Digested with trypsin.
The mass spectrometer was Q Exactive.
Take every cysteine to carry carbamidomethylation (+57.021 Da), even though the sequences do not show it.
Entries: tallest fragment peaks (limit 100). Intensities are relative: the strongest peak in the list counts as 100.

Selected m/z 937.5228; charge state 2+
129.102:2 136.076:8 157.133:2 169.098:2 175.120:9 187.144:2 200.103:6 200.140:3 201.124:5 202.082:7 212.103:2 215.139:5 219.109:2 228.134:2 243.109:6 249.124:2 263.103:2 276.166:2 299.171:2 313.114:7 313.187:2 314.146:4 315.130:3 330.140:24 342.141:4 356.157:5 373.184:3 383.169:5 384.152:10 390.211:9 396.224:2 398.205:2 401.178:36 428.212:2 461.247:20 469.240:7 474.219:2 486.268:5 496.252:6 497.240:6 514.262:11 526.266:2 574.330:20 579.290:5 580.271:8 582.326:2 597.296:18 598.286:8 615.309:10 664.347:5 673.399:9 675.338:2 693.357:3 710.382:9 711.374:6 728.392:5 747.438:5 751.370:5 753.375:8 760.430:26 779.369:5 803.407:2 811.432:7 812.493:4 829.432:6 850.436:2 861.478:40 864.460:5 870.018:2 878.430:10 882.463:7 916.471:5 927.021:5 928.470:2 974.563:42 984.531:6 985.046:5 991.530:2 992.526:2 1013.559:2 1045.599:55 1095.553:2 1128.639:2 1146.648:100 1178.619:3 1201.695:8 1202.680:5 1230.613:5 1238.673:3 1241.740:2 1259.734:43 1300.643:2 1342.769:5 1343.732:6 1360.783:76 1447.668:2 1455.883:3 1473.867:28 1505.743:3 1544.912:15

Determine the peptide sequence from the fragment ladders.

For the precursor at m/z 937.5228 in charge state 2+, the neutral mass is 1873.031 Da.

y series, read from the C-terminus, beginning at water plus a proton (19.018):
y1 175.120: +156.102 = R
y2 276.166: +101.046 = T
y3 390.211: +114.045 = N
y4 461.247: +71.036 = A
y5 574.330: +113.083 = L/I
y6 673.399: +99.069 = V
y7 760.430: +87.031 = S
y8 861.478: +101.048 = T
y9 974.563: +113.085 = L/I
y10 1045.599: +71.036 = A
y11 1146.648: +101.049 = T
y12 1259.734: +113.086 = L/I
y13 1360.783: +101.049 = T
y14 1473.867: +113.084 = L/I
y15 1544.912: +71.045 = A
The gap from the last y ion to the whole peptide (MH+) is 329.13, which corresponds to a gap, not read here

b ladder from the N-terminus, baseline proton = 1.007:
b2 202.082: +201.075 = a gap consistent with N + S
b3 330.140: +128.058 = Q
b4 401.178: +71.038 = A
b5 514.262: +113.084 = L/I
b6 615.309: +101.047 = T
b7 728.392: +113.083 = L/I
b ion 1013.559: +285.167 = a gap consistent with V + W

Result: [201.075]QALTLTALTSVLANTR, incomplete where a mass is shown. L = Leu or Ile.

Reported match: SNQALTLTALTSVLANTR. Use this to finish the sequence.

- SN: calculated 201.075, observed 201.075
Its calculated mass is 1873.027 Da, and the precursor gives 1873.031.

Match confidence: confident
Annotated peaks: 175.120 y1; 276.166 y2; 390.211 y3; 461.247 y4; 574.330 y5; 673.399 y6; 760.430 y7; 861.478 y8; 974.563 y9; 1045.599 y10; 1146.648 y11; 1259.734 y12; 1360.783 y13; 1473.867 y14; 1544.912 y15; 202.082 b2; 330.140 b3; 401.178 b4; 514.262 b5; 615.309 b6; 728.392 b7; 1013.559 b10; 373.184 y3-NH3; 1128.639 y11-H2O; 1342.769 y13-H2O; 313.114 b3-NH3; 383.169 b4-H2O; 384.152 b4-NH3; 496.252 b5-H2O; 497.240 b5-NH3; 597.296 b6-H2O; 598.286 b6-NH3; 710.382 b7-H2O; 711.374 b7-NH3; 811.432 b8-H2O; 882.463 b9-H2O; 486.268 a5; 187.144 internal LT-CO; 200.103 internal QA; 215.139 internal LT; 243.109 internal NQ; 299.171 internal LAN; 313.187 internal QAL; 314.146 internal NQA